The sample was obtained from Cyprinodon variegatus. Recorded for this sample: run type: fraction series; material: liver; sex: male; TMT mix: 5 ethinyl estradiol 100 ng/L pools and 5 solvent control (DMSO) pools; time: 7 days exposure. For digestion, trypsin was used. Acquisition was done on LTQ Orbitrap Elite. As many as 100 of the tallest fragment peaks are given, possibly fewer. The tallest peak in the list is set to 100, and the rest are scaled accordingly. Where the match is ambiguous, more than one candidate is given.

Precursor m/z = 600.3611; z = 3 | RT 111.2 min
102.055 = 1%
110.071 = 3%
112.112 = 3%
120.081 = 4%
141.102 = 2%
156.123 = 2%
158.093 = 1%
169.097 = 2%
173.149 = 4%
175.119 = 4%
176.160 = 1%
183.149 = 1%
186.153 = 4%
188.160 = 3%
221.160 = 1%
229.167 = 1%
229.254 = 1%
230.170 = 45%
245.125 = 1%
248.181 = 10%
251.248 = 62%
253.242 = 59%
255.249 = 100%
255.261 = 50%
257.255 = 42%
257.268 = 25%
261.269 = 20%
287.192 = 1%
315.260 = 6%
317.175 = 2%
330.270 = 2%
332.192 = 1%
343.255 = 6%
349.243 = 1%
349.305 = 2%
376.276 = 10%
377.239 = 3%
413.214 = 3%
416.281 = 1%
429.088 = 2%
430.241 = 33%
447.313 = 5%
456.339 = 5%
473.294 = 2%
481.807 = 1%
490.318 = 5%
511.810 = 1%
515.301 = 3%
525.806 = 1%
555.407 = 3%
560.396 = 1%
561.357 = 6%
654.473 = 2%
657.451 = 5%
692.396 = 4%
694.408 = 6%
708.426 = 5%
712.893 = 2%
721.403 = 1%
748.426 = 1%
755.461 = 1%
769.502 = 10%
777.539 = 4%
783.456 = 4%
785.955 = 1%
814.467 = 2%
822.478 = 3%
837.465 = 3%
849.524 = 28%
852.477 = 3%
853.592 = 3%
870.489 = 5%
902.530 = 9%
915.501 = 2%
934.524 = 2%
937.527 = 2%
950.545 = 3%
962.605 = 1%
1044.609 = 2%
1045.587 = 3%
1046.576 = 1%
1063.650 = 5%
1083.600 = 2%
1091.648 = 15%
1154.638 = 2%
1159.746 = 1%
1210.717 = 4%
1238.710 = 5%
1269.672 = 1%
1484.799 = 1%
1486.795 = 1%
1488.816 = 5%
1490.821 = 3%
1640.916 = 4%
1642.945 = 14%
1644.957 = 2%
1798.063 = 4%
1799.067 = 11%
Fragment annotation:
- y1 +K[TMT6plex], 376.276
- y2 +N, 490.318
- y3 +A, 561.357
- y4 +F, 708.426
- y5 +E, 837.465
- y6 +L, 950.545
- b1 +[TMT6plex]-F, 377.239
- b3 +K[TMT6plex]D, 849.524
- b4 +L, 962.605
- b4(2+), 481.807
- b5 +E, 1091.648
- b6 +F, 1238.710
- y2-NH3, 473.294
- a1, 349.243
- a5, 1063.650
- a6, 1210.717
- parent, 1799.067
- immonium E, 102.055
- immonium F, 120.081
- tag ion, 230.170
Candidate: [TMT6plex]-FK[TMT6plex]DLEFANK[TMT6plex] [0.90]
Calculated mass: 1798.0598 Da; Explained intensity: 21%; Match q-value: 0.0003; Observed mass: 1798.061 Da; Residues whose order the peaks leave open: K2-D3